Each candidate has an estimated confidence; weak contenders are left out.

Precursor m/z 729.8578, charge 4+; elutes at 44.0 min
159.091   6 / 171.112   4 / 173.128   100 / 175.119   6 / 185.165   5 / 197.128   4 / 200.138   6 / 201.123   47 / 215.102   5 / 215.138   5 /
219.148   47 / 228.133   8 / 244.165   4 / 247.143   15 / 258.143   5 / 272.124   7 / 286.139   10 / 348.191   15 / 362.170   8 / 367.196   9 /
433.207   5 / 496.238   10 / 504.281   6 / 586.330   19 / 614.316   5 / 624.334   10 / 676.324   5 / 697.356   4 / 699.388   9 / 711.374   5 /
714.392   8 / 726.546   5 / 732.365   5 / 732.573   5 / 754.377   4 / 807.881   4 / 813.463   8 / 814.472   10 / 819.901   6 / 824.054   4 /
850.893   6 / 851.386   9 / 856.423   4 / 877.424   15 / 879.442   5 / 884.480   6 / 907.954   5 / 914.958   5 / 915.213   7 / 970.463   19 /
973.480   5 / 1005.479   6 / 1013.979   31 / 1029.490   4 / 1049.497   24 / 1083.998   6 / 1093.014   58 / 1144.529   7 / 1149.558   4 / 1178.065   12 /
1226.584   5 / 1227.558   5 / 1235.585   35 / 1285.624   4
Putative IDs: no reliable match

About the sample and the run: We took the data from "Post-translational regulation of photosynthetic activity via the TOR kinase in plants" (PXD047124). organism=Nicotiana benthamiana. The study asks how TOR kinase regulates the chloroplast ppGpp synthase RSH3. Proteomic runs in Nicotiana benthamiana leaves test proximity labelling of proteins by TurboID-LST8 against a TurboID-YFP control (with or without co-expressed RSH3-GFP, 30 min or 2 h biotin). They also map phosphosites on immunoprecipitated RSH3 N-terminal region-GFP after TOR inhibition with AZD-8055 or a mock control. Enzymatic digestion was performed using trypsin. Spectra from Q Exactive, fragmentation method HCD.